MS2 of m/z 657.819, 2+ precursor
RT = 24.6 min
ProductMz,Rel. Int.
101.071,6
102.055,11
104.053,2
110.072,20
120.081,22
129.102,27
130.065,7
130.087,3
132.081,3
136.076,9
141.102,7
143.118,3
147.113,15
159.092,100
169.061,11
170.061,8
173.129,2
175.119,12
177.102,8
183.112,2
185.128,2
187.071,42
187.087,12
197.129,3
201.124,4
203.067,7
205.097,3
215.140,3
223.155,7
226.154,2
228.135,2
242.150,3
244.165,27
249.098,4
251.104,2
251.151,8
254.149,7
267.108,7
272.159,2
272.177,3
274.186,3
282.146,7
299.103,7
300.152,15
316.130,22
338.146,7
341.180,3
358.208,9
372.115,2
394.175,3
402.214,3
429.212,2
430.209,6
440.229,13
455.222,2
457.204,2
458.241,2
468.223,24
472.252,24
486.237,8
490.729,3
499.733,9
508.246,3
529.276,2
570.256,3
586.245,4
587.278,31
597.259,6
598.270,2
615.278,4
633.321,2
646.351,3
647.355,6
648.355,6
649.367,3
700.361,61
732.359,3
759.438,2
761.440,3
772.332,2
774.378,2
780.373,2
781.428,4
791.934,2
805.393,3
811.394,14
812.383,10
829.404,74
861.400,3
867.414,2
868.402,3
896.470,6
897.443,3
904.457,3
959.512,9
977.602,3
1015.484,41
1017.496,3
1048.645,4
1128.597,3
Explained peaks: 147.113: y1, 244.165: y2, 358.208: y3, 472.252: y4, 587.278: y5, 700.361: y6, 829.404: y7, 1015.484: y8, 508.246: y8++, 187.071: b2, 300.152: b3, 486.237: b4, 615.278: b5, 129.102: y1-H2O, 130.087: y1-NH3, 226.154: y2-H2O, 341.180: y3-NH3, 455.222: y4-NH3, 570.256: y5-NH3, 811.394: y7-H2O, 812.383: y7-NH3, 499.733: y8-NH3++, 169.061: b2-H2O, 282.146: b3-H2O, 468.223: b4-H2O, 102.055: a1, 272.159: a3, 458.241: a4, 316.130: internal WE, 429.212: internal LWE, 457.204: internal IDNN, 159.092: W immonium
Peptide matches:
* EGLWEIDNNPK - 99%
Modifications: none; Molecular formula: C58H87N15O20; Calculated monoisotopic mass: 1313.6252 Da; Share of listed intensity explained: 65%; Precursor neutral mass: 1313.623 Da

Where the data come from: The sample is from Homo sapiens. The sample: run type: fraction series; strain: Hep3B; material: cells; health: hepatocellular carcinoma; method: Q Exactive, data-dependent LC-MS/MS; fraction: fraction 21. Which fragmentation method? HCD.